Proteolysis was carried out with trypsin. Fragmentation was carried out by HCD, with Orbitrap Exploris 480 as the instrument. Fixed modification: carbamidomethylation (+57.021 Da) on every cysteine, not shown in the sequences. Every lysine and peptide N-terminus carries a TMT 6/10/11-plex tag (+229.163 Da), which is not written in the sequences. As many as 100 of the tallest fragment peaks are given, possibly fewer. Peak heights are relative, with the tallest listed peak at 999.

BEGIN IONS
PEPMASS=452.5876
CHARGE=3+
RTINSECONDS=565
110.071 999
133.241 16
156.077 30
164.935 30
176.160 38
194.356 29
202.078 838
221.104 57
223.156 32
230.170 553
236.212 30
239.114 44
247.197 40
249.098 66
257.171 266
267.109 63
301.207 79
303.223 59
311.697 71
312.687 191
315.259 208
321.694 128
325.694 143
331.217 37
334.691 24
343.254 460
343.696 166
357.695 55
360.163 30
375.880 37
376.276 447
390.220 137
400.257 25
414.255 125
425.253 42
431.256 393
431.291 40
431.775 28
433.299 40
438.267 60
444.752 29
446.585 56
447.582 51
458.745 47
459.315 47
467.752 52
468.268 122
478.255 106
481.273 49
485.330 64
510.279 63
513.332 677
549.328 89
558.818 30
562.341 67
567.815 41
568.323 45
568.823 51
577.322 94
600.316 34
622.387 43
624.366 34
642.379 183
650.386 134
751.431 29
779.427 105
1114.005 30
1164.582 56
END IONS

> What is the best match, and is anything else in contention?
1. TM(ox)VHEHK, probability 0.99

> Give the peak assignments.
376.28 [y(1)], 513.33 [y(2)], 257.17 [y(2)++], 642.38 [y(3)], 321.69 [y(3)++], 779.43 [y(4)], 390.22 [y(4)++], 331.22 [b(1)], 478.26 [b(2)], 577.32 [b(3)], 357.70 [b(4)++], 624.37 [y(3)-H2O], 312.69 [y(3)-H2O++], 414.26 [b(2)-CH4SO], 650.39 [b(4)-CH4SO], 303.22 [a(1)], 549.33 [a(3)], 431.26 [precursor-CH4SO+++], 446.59 [precursor-H2O+++], 239.11 [internal HE-CO], 249.10 [internal HE-H2O], 267.11 [internal HE], 110.07 [immonium H], 230.17 [intact tag]

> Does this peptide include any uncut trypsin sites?
No, none.

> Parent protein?
ribose-phosphate diphosphokinase (EG352_15785, A0A1Z3W6P0, Chryseobacterium indologenes), residues 298 to 304 (shared; other genes: 1).